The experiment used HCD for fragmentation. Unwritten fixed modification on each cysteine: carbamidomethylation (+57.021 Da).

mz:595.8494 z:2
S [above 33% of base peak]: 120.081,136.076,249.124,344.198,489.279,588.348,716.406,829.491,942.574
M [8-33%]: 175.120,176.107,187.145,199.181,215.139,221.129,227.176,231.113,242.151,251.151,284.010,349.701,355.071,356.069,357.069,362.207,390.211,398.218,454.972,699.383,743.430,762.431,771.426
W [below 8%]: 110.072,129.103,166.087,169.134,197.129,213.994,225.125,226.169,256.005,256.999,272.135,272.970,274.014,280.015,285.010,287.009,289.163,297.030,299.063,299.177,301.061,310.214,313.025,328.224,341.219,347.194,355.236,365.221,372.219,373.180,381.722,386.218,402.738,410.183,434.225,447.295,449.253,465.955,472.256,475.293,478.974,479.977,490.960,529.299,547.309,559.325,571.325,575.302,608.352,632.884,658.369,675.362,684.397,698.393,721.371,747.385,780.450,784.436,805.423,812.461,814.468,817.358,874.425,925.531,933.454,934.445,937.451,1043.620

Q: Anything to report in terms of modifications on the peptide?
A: No modifications to list.

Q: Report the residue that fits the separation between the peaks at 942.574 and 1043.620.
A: It works out to 101.046, which fits threonine (T) (residue mass 101.048).

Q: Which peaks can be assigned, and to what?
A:
y1	175.12
y2	289.16
y3	390.21
y4	489.28
y5	588.35
y6	716.41
y7	829.49
y8	942.57
y9	1043.62
b2	249.12
b3	362.21
b4	475.29
y2-17	272.14
y3-17	373.18
y4-17	472.26
y5-17	571.33
y6-18	698.39
y6-17	699.38
y6-18^2	349.70
y7-17	812.46
b2-18	231.11
b3-18	344.20
a2	221.13
a4	447.30
internal TI-28	187.15
internal TI-18	197.13
internal IL-28	199.18
internal TI	215.14
internal IL	227.18
internal LQ	242.15
internal TIL-18	310.21
internal TIL	328.22
internal LQV	341.22
internal ILQ	355.24
imm. F	120.08

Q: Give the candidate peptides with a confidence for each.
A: {"FTILQVVTNR": "high"}

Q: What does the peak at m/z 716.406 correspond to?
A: m/z 716.406 is assigned as y6, that is, the last 6 residues (QVVTNR), charge 1+.